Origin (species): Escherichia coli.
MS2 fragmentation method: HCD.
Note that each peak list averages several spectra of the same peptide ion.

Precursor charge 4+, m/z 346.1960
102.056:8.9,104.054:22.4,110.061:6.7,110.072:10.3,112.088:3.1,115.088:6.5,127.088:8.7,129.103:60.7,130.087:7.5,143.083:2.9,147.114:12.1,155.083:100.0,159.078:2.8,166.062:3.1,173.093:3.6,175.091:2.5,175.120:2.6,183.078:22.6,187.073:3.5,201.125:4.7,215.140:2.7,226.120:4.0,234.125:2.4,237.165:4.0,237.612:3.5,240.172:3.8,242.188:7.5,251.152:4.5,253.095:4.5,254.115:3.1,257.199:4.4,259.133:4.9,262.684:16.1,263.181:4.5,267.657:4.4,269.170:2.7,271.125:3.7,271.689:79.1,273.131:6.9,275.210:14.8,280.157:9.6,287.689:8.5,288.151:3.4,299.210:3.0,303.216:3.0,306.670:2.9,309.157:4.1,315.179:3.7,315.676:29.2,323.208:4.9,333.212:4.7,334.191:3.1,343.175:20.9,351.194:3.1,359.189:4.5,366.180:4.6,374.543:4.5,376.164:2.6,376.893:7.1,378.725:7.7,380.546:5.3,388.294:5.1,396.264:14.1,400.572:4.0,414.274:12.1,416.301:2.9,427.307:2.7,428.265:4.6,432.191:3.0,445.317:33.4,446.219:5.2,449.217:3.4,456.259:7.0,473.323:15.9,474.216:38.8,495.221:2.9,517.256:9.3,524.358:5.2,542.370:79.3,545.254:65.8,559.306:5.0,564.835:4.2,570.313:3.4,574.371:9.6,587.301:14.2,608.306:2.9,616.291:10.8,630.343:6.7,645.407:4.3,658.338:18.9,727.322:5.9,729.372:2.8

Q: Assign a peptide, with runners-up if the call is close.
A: E[Glu->pyro-Glu]AAMRGEIPGLKK (99%)

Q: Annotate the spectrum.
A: immonium E 102.056 | immonium M 104.054 | immonium R-NH3 112.088 | int. AA-CO 115.088 | y1-H2O 129.103 | y1-NH3 130.087 | int. AA 143.083 | y1 147.114 | a2 155.083 | int. GE-CO 159.078 | b2 183.078 | int. GE 187.073 | a3 226.120 | int. LK 242.188 | b3 254.115 | y2-H2O 257.199 | y5++ 271.689 | y2 275.210 | int. MR 288.151 | int. GLK 299.210 | y9+++ 333.212 | int. RGE 343.175 | int. AMR 359.189 | y10+++ 376.893 | y3 388.294 | int. PGLK 396.264 | y11+++ 400.572 | y4-H2O 427.307 | y4 445.317 | int. RGEI 456.259 | int. MRGE 474.216 | y5 542.370 | y10++ 564.835 | b7 727.322

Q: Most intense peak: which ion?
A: m/z 155.083 is due to a2, that is, the first 2 residues (EA), charge 1+, minus CO.

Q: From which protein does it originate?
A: Small ribosomal subunit protein uS14 (rpsN, P0AG59), residues 86 to 98.